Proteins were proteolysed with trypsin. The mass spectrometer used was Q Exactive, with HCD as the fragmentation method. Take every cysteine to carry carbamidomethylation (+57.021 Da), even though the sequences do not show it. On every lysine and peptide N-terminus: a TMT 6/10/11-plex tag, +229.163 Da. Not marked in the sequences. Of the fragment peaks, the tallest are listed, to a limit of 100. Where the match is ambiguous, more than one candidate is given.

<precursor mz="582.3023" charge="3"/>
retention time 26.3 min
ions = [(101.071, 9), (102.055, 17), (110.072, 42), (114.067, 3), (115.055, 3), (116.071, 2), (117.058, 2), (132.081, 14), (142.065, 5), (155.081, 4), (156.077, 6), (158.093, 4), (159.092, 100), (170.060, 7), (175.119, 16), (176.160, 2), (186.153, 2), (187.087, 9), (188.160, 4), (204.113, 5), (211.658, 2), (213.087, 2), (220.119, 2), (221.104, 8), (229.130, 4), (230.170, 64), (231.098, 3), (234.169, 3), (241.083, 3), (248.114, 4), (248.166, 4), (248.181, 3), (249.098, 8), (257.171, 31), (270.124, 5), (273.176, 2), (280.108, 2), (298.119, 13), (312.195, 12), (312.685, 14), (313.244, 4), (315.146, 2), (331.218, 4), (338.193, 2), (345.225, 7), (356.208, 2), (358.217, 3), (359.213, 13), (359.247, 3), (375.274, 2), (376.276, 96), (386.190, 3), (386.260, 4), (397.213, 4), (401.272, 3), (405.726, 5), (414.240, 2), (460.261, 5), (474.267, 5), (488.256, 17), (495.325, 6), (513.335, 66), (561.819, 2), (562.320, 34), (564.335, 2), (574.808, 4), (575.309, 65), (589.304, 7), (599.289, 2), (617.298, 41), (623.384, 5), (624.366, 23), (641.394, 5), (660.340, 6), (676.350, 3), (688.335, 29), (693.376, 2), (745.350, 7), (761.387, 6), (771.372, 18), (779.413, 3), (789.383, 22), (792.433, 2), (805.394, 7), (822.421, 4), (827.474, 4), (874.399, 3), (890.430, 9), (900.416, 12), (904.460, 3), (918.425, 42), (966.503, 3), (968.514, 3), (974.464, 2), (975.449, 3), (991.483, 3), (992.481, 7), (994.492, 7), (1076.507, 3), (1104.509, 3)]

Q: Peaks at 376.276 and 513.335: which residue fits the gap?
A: A difference of 137.059 is observed; it matches histidine (H), residue mass 137.059.

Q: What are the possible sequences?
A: EEEATEWQHK - 0.99

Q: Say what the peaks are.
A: 159.092 (Imm-W), 376.276 (y1), 513.335 (y2), 230.170 (intact tag), 110.072 (Imm-H), 918.425 (b6), 617.298 (b3), 257.171 (y2²⁺), 688.335 (b4), 624.366 (y3-NH3), 789.383 (b5), 771.372 (b5-H2O), 488.256 (b2), 102.055 (Imm-E), 312.685 (y3-NH3²⁺), 359.213 (b1), 900.416 (b6-H2O), 890.430 (a6), 101.071 (Imm-Q), 589.304 (a3), 761.387 (a5), 495.325 (y2-H2O), 660.340 (a4), 405.726 (y4-NH3²⁺), 641.394 (y3), 623.384 (y3-H2O), 460.261 (a2), 827.474 (y4), 331.218 (a1), 1104.509 (b7), 359.247 (y1-NH3), 1076.507 (a7), 231.098 (internal TE), 315.146 (internal WQ), 213.087 (internal TE-H2O), 414.240 (y4²⁺), 599.289 (b3-H2O)

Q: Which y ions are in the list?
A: y1, y2, y3 and y4.

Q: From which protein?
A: Radixin (Rdx, P26043), residues 439 to 448.

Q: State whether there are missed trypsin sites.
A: No.

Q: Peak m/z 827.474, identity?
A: Assignment for m/z 827.474: y4, i.e. the last 4 residues (WQHK), charge 1+.